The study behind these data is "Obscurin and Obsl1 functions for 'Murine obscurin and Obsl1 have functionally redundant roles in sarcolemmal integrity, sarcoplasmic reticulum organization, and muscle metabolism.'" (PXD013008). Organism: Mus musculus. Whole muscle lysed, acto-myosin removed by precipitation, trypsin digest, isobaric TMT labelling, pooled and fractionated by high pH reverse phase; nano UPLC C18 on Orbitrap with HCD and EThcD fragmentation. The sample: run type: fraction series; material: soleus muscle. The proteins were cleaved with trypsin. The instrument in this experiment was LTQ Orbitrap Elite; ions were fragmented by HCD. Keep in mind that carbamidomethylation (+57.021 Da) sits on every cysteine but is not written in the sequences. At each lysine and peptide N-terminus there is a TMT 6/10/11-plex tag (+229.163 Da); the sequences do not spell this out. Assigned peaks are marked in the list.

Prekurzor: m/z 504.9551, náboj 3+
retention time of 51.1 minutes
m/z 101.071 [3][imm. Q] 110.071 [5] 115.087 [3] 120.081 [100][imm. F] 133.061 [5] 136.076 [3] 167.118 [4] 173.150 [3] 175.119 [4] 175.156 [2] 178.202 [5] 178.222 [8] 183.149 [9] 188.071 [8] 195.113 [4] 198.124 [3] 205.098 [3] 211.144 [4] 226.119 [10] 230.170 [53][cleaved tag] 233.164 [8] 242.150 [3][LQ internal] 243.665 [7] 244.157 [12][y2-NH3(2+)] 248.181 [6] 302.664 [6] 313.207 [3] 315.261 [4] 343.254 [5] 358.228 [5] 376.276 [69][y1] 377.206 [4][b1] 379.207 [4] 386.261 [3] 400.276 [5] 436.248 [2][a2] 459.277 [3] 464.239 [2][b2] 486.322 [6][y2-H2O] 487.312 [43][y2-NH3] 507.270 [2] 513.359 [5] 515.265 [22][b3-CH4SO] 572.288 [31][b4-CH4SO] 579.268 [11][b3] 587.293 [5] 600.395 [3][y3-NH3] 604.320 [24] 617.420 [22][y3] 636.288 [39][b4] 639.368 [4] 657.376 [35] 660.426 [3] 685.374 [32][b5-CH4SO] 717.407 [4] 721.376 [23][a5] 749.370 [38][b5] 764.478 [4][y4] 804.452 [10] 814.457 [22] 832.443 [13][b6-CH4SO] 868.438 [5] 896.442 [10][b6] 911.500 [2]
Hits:
- M[Oxidation]SDGLFLQK - 0.99
PTMs: oxidation on M1
Mass error: +0.7 ppm
Bond coverage: 7 of 8
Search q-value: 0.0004
Taxon: Mus musculus